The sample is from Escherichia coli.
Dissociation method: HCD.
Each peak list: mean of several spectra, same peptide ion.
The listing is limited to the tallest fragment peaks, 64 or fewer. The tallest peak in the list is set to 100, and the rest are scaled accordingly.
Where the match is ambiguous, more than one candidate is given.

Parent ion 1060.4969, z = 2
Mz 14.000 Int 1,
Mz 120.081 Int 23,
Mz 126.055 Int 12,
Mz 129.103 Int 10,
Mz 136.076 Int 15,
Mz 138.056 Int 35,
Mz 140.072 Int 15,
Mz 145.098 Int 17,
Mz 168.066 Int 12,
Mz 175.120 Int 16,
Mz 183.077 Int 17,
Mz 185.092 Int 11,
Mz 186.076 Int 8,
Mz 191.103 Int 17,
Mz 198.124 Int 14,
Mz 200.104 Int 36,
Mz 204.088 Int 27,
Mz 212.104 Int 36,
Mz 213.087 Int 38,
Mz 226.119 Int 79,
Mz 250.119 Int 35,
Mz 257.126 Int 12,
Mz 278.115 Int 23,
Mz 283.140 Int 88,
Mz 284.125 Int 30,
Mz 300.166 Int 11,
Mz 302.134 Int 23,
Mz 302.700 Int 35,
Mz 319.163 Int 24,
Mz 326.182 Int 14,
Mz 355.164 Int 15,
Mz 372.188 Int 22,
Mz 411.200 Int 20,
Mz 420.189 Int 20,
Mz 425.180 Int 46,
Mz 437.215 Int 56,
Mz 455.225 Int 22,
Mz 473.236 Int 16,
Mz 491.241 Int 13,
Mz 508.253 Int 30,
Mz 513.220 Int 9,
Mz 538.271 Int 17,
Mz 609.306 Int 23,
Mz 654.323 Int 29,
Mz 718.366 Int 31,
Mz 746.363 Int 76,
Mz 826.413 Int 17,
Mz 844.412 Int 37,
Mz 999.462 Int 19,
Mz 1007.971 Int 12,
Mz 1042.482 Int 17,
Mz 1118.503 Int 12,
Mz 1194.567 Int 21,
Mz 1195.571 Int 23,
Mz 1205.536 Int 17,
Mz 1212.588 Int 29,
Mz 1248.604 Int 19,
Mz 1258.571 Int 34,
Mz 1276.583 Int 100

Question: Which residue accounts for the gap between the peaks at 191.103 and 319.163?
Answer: The two peaks differ by 128.060; this matches glutamine (Q), residue mass 128.059.

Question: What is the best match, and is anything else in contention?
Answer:
1. NYFLAHPM(+15.99)QSAPQGATAQTA (near certain)

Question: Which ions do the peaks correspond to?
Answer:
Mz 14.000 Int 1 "?",
Mz 120.081 Int 23 "imm(F)",
Mz 126.055 Int 12 "?",
Mz 129.103 Int 10 "?",
Mz 136.076 Int 15 "imm(Y)",
Mz 138.056 Int 35 "?",
Mz 140.072 Int 15 "?",
Mz 145.098 Int 17 "?",
Mz 168.066 Int 12 "?",
Mz 175.120 Int 16 "?",
Mz 183.077 Int 17 "?",
Mz 185.092 Int 11 "?",
Mz 186.076 Int 8 "?",
Mz 191.103 Int 17 "y2",
Mz 198.124 Int 14 "?",
Mz 200.104 Int 36 "?",
Mz 204.088 Int 27 "?",
Mz 212.104 Int 36 "?",
Mz 213.087 Int 38 "?",
Mz 226.119 Int 79 "?",
Mz 250.119 Int 35 "a2",
Mz 257.126 Int 12 "int(QGA)",
Mz 278.115 Int 23 "b2",
Mz 283.140 Int 88 "int(PQG)",
Mz 284.125 Int 30 "?",
Mz 300.166 Int 11 "?",
Mz 302.134 Int 23 "y3-NH3",
Mz 302.700 Int 35 "?",
Mz 319.163 Int 24 "y3",
Mz 326.182 Int 14 "?",
Mz 355.164 Int 15 "?",
Mz 372.188 Int 22 "y4-H2O",
Mz 411.200 Int 20 "?",
Mz 420.189 Int 20 "?",
Mz 425.180 Int 46 "b3",
Mz 437.215 Int 56 "?",
Mz 455.225 Int 22 "int(PQGAT)",
Mz 473.236 Int 16 "y5-H2O",
Mz 491.241 Int 13 "y5",
Mz 508.253 Int 30 "?",
Mz 513.220 Int 9 "?",
Mz 538.271 Int 17 "b4",
Mz 609.306 Int 23 "b5",
Mz 654.323 Int 29 "?",
Mz 718.366 Int 31 "a6",
Mz 746.363 Int 76 "b6",
Mz 826.413 Int 17 "b7-NH3",
Mz 844.412 Int 37 "y9",
Mz 999.462 Int 19 "?",
Mz 1007.971 Int 12 "?",
Mz 1042.482 Int 17 "?",
Mz 1118.503 Int 12 "b9",
Mz 1194.567 Int 21 "?",
Mz 1195.571 Int 23 "?",
Mz 1205.536 Int 17 "b10",
Mz 1212.588 Int 29 "b11-CH4SO",
Mz 1248.604 Int 19 "?",
Mz 1258.571 Int 34 "b11-H2O",
Mz 1276.583 Int 100 "b11"

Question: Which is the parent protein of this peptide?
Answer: N-acetylmuramoyl-L-alanine amidase AmiB (amiB, P26365), residues 414 to 433.

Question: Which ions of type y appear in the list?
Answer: y2, y3, y5 and y9.